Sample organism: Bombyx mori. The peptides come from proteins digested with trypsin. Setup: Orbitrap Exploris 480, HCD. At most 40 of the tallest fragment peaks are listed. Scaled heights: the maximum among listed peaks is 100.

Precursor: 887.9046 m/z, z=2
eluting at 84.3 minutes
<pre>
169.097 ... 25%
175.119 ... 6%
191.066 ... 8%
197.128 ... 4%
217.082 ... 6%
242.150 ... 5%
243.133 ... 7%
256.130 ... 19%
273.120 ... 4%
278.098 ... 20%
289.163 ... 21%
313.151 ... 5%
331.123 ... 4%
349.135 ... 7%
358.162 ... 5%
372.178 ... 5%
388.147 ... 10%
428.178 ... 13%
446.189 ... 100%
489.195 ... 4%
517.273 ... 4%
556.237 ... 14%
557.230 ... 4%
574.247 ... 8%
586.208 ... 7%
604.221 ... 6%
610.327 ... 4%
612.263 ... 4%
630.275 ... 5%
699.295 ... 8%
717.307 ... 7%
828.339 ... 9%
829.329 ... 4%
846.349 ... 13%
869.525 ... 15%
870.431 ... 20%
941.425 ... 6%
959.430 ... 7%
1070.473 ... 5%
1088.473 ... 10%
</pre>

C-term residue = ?
Aspartate, symbol D.

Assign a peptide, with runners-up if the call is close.
SESGQDLEIEIQPASGD (near certain, 99%)

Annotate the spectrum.
mz,ion
169.097,internal PA
191.066,y2
217.082,b2
242.150,internal IQ
243.133,internal LE
256.130,internal PAS
273.120,internal SGQ
278.098,y3
313.151,internal PASG
331.123,y4-18
349.135,y4
358.162,internal DLE
372.178,internal EIE
388.147,internal SGQD
428.178,y5-18
446.189,y5
489.195,b5
556.237,y6-18
574.247,y6
586.208,b6-18
604.221,b6
699.295,b7-18
717.307,b7
828.339,b8-18
829.329,b8-17
846.349,b8
941.425,b9-18
959.430,b9
1070.473,b10-18
1088.473,b10

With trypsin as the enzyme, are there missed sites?
The peptide contains none.